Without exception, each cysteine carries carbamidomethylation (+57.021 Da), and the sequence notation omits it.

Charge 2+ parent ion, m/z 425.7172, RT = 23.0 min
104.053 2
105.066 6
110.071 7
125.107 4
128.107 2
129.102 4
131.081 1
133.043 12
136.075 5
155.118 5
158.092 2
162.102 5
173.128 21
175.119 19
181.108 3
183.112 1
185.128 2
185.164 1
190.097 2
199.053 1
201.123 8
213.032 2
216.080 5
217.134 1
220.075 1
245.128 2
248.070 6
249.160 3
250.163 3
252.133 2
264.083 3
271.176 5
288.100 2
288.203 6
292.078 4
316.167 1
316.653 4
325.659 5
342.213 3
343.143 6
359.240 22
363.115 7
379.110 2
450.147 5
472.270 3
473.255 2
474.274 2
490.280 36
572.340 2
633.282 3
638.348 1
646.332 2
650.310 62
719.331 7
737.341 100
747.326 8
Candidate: LSCMAIR
Probability correct: 99%
Molecular formula: C34H63N11O10S2; Precursor error: -0.3 ppm; Backbone bonds with an ion: 6 of 6; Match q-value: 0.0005; From protein: Biotinidase (BTD, P43251); Location: 158-164; Protein's organism: Homo sapiens; Precursor neutral mass: 849.420 Da
Labelled peaks: imm. M = 104.053 | imm. C(cam) = 133.043 | y1-NH3 = 158.092 | a2 = 173.128 | y1 = 175.119 | b2-H2O = 183.112 | internal AI = 185.128 | b2 = 201.123 | internal SC-CO = 220.075 | internal SC = 248.070 | internal CM-CO = 264.083 | y2-NH3 = 271.176 | y2 = 288.203 | internal CM = 292.078 | internal MAI = 316.167 | y5++ = 325.659 | y3-NH3 = 342.213 | b3-H2O = 343.143 | y3 = 359.240 | internal CMA = 363.115 | internal SCM = 379.110 | internal SCMA = 450.147 | y4-H2O = 472.270 | y4-NH3 = 473.255 | y4 = 490.280 | y5-NH3 = 633.282 | y5 = 650.310 | y6-H2O = 719.331 | y6 = 737.341

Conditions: This sample is of Homo sapiens origin. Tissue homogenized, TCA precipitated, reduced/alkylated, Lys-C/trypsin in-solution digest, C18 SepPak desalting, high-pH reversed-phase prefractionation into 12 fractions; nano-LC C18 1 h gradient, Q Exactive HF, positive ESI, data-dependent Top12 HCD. The digestion used trypsin. Fragmentation mode: HCD.